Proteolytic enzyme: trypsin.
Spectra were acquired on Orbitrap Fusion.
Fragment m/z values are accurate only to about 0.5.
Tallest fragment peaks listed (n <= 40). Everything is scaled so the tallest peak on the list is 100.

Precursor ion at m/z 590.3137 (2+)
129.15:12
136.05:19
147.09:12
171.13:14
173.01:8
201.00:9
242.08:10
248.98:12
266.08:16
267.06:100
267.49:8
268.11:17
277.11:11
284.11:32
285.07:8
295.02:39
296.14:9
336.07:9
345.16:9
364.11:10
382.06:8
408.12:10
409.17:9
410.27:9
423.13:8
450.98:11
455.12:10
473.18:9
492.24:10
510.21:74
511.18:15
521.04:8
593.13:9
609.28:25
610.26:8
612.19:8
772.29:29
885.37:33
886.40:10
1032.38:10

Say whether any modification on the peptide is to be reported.
None to report.

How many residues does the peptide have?
Residues: 9.

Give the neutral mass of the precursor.
Applying (m/z − 1.00728) × 2 yields 1178.613 Da.

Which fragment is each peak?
[(147.09, "y1"), (284.11, "y2"), (510.21, "y4"), (609.28, "y5"), (772.29, "y6"), (885.37, "y7"), (1032.38, "y8"), (295.02, "b2"), (408.12, "b3"), (266.08, "y2-18"), (277.11, "b2-18"), (267.06, "a2"), (136.05, "immonium Y"), (511.18, "y4 13C"), (610.26, "y5 13C"), (886.40, "y7 13C")]

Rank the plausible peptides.
FFLYVPEHK
Probability correct: 99%

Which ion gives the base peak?
Peak at m/z 267.06, assigned a2: the first 2 residues (FF), charge 1+, minus CO.

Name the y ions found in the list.
y1, y2, y4, y5, y6, y7 and y8.

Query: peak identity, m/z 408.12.
The annotation at m/z 408.12 is b3, which stands for the first 3 residues (FFL), charge 1+.